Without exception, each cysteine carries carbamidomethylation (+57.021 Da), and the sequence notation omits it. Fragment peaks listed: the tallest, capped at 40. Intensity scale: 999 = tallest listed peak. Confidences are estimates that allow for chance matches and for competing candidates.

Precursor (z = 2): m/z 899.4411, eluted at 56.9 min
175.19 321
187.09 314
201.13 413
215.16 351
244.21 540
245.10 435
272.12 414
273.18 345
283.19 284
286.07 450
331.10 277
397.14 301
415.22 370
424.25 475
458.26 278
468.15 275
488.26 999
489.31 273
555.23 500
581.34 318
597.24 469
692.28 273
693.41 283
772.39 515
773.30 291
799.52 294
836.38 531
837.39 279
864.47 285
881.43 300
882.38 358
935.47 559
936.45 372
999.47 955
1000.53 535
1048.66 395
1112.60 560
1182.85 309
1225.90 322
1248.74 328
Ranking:
1) DVAEASLIYGSGFPM[+15.9949]PK - secure, 99%
Monoisotopic mass: 1796.8655 Da
Precursor error: +1.2 ppm
Backbone bonds with an ion: 9 of 16
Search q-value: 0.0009
From protein: 40S ribosomal protein S26 (Tb11.01.0355, Q384J9)
Location: 54-70
Organism: Trypanosoma brucei
Observed mass: 1796.868 Da
Residues whose order the peaks leave open: D1-V2, A5-L7, G10-S11, G12-F13, P14-M15, P16-K17
Peak assignments:
175.19 321 none
187.09 314 a2
201.13 413 none
215.16 351 b2
244.21 540 y2
245.10 435 none
272.12 414 none
273.18 345 none
283.19 284 none
286.07 450 b3
331.10 277 none
397.14 301 b4-H2O
415.22 370 b4
424.25 475 none
458.26 278 a5
468.15 275 b5-H2O
488.26 999 y4
489.31 273 y4+i
555.23 500 b6-H2O
581.34 318 none
597.24 469 none
692.28 273 y6
693.41 283 none
772.39 515 none
773.30 291 none
799.52 294 b8
836.38 531 y8
837.39 279 y8+i
864.47 285 none
881.43 300 none
882.38 358 none
935.47 559 none
936.45 372 none
999.47 955 y9
1000.53 535 y9+i
1048.66 395 none
1112.60 560 y10
1182.85 309 none
1225.90 322 none
1248.74 328 none

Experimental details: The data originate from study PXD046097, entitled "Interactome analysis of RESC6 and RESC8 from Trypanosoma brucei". The sample analysed here came from Trypanosoma brucei. Recorded for this sample: strain: procyclic form 29-13; material: mitochondrial extract; extract: streptavidin pulldown of biotinylated proteins; genotype: RESC6-TurboID, RESC14 RNAi. Proteins were subjected to digestion with trypsin. Recorded with HCD fragmentation (instrument: Orbitrap Fusion Lumos). Low-resolution MS/MS; allow 0.5 m/z on fragment masses.